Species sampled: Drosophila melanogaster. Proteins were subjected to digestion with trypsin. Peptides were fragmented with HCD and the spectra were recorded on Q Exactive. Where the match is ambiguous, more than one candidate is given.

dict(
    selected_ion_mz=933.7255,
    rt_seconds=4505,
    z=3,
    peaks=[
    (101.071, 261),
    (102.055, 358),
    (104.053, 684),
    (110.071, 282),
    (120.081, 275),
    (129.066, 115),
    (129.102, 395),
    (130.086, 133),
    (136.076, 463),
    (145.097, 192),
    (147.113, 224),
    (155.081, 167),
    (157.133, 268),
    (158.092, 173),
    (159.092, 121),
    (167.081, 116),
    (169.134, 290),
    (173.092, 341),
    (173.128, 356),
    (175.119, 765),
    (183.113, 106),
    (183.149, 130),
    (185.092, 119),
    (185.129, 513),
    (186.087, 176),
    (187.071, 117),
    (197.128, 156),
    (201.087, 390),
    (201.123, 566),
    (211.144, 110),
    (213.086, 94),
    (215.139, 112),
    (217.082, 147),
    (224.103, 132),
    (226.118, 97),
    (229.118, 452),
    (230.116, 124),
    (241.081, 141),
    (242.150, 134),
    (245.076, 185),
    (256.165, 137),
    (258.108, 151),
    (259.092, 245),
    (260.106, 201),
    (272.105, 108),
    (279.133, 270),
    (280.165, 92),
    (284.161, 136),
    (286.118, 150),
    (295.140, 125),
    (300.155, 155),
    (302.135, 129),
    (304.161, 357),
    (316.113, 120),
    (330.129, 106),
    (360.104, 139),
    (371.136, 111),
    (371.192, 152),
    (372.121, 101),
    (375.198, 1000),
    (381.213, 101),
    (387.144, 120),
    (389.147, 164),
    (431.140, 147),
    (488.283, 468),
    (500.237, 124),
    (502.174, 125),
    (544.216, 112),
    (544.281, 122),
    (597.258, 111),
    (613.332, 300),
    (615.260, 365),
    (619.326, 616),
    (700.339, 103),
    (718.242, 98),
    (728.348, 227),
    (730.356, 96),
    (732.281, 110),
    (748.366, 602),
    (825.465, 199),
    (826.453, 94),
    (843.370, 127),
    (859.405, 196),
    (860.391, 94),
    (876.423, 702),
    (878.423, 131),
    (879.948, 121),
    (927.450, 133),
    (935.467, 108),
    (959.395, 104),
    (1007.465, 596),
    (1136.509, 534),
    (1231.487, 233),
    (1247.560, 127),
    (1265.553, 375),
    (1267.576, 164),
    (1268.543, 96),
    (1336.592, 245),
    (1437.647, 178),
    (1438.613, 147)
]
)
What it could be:
  IAADEDIDDTDGMTAEEMQEMLAER, 99%
Mods: none
Theoretical neutral mass: 2798.1569 Da
Precursor mass error: -0.8 ppm
Share of listed intensity explained: 64%
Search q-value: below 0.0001
Protein: Peptidyl-prolyl cis-trans isomerase (Ppil4, Q9XYZ6)
Taxon: Drosophila melanogaster
Precursor neutral mass: 2798.155 Da
Explained peaks: y1+ at 175.119, y2+ at 304.161, y3+ at 375.198, y4+ at 488.283, y5+ at 619.326, y6+ at 748.366, y7+ at 876.423, y8+ at 1007.465, y9+ at 1136.509, y10+ at 1265.553, y11+ at 1336.592, y12+ at 1437.647, b2+ at 185.129, b3+ at 256.165, b4+ at 371.192, b5+ at 500.237, b6+ at 615.260, b7+ at 728.348, b8+ at 843.370, b12+ at 1231.487, y1-NH3+ at 158.092, y6-H2O+ at 730.356, y7-NH3+ at 859.405, b6-H2O+ at 597.258, a2+ at 157.133, internal TA-CO at 145.097, internal TA-H2O at 155.081, internal TA at 173.092, internal AD at 187.071, internal AE at 201.087, internal DI-CO at 201.123, internal DT at 217.082, internal DI at 229.118, internal EE-H2O at 241.081, internal DE at 245.076, internal QE at 258.108, internal EE at 259.092, internal MQ at 260.106, internal TAE at 302.135, internal ADE at 316.113, internal AEE at 330.129, internal DED at 360.104, internal EMQ-H2O at 371.136, internal EMQ at 389.147, internal ADED at 431.140, imm. Q at 101.071, imm. E at 102.055, imm. M at 104.053